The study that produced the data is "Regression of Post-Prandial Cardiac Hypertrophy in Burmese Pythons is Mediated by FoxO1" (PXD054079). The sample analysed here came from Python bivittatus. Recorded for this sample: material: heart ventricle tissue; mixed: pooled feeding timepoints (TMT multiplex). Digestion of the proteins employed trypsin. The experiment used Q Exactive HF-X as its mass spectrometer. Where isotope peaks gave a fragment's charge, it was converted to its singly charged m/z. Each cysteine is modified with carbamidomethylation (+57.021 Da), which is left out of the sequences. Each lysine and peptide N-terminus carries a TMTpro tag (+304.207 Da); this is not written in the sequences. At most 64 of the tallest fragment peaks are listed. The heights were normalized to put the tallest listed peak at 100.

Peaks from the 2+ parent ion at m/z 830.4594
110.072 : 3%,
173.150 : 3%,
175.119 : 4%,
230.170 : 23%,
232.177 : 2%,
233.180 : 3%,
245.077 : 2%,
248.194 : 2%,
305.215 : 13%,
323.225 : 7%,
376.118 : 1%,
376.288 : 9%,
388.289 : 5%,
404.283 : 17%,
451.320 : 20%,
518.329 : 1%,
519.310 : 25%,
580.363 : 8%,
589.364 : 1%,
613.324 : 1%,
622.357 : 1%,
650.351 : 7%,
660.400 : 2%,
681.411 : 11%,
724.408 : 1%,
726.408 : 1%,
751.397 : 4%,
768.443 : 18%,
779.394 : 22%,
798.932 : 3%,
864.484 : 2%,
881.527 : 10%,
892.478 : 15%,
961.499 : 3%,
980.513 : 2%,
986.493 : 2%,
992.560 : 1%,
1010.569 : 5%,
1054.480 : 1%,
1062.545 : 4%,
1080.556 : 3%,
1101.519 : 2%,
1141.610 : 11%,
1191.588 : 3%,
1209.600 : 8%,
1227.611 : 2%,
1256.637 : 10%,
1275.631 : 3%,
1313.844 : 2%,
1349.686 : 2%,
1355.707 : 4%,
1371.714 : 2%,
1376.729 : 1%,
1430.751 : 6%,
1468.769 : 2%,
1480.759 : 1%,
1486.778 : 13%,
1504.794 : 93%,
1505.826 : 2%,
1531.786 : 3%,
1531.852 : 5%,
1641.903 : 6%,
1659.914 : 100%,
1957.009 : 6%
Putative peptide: VDMELSTEK
ID confidence: 0.99
Modifications: only the fixed ones
Elemental formula: C59[13C]14H124N12[15N]4O24S
Mass error: -0.2 ppm
Bond coverage: 8 of 8
Species: Python bivittatus
Neutral mass: 1658.904 Da
Stretches of unproven order: none
Peaks accounted for: 305.215 is whole tag, 376.118 is int DME, 376.288 is a1, 404.283 is b1, 451.320 is y1, 519.310 is b2, 580.363 is y2, 622.357 is a3, 650.351 is b3, 681.411 is y3, 751.397 is a4, 768.443 is y4, 779.394 is b4, 864.484 is a5, 881.527 is y5, 892.478 is b5, 961.499 is b6-H2O, 992.560 is y6-H2O, 1010.569 is y6, 1062.545 is b7-H2O, 1080.556 is b7, 1141.610 is y7, 1191.588 is b8-H2O, 1209.600 is b8, 1256.637 is y8, 1659.914 is p